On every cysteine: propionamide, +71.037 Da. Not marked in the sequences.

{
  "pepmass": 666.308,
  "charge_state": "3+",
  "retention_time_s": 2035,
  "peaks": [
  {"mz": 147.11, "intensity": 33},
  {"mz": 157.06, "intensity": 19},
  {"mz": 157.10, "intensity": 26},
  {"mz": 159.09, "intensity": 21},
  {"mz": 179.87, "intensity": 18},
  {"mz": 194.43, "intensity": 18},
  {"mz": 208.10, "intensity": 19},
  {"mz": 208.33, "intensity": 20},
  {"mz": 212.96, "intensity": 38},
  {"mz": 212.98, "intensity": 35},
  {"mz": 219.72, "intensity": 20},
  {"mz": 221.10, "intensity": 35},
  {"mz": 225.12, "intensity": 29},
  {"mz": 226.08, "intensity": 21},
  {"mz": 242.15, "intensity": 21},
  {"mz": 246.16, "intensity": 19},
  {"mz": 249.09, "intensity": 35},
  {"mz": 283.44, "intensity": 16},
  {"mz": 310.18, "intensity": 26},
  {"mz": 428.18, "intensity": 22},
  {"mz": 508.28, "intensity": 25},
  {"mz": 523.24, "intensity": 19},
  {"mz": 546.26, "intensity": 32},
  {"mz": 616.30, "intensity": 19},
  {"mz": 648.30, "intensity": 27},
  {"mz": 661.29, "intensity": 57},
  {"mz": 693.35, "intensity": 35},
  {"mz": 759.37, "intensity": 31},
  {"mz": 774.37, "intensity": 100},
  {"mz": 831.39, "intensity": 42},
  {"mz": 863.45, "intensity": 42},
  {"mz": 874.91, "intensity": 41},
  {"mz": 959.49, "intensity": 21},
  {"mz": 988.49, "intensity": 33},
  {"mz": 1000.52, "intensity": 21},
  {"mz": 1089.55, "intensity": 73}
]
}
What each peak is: y1 at 147.11 | y2 at 310.18 | y4 at 508.28 | y6 at 693.35 | y8 at 863.45 | y9 at 1000.52 | y13 2+ at 759.37 | y15 2+ at 831.39 | y16 2+ at 874.91 | b2 at 249.09 | a2 at 221.10 | immonium W at 159.09
Proposed sequence: M[+15.9949]TSGSWTETHAVNAPTYK, 0.99
Chemical formula: C86H129N23O30S
Matched intensity: 35%
Cleavages seen: 9 of 17
Order not shown by the fragments: M1-T2, G4-S5, W6-T9, A11-V12, N13-A14, P15-T16

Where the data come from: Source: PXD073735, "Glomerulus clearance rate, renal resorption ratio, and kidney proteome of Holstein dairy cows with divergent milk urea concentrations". The sample originates from Bos taurus. Recorded for this sample: strain: German Holstein; material: kidney cortex and medulla; medium: total mixed ration, 15% crude protein. Cleavage enzyme: trypsin. Instrument used: Q Exactive HF.